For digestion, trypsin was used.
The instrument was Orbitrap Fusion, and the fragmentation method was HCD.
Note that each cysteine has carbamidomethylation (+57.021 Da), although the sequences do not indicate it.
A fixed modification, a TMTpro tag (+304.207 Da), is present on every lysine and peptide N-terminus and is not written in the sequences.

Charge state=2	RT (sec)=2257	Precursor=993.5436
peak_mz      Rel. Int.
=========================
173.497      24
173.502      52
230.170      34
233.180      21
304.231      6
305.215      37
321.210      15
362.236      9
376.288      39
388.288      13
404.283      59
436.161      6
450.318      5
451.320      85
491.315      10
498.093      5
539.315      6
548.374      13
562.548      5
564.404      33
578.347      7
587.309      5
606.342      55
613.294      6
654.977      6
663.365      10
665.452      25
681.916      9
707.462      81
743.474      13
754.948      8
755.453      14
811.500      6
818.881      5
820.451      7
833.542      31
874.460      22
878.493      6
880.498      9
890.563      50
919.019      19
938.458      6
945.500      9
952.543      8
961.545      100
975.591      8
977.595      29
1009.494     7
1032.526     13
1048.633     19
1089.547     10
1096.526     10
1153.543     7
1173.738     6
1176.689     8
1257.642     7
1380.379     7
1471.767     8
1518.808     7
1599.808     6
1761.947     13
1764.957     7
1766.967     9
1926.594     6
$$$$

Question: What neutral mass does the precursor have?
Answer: Mass (neutral) 1985.073 Da, computed as (m/z − 1.00728) × 2.

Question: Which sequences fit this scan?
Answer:
#1 VSDGM[Oxidation]QASGPATLK [confident, 99%]

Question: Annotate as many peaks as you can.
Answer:
961.55 precursor-CH4SO^2
451.32 y1
404.28 b1
606.34 b3
890.56 y6
376.29 a1
305.22 tag ion
564.40 y2
833.54 y5
977.60 y7
665.45 y3
874.46 b6-CH4SO
1048.63 y8
1032.53 b8-CH4SO
491.32 b2
1096.53 b8
663.37 b4
1089.55 b9-CH4SO
945.50 b7-CH4SO
1471.77 b13-CH4SO
1176.69 y9
1153.54 b9
1518.81 y13-CH4SO
578.35 a3
1009.49 b7
1257.64 b11-CH4SO
938.46 b6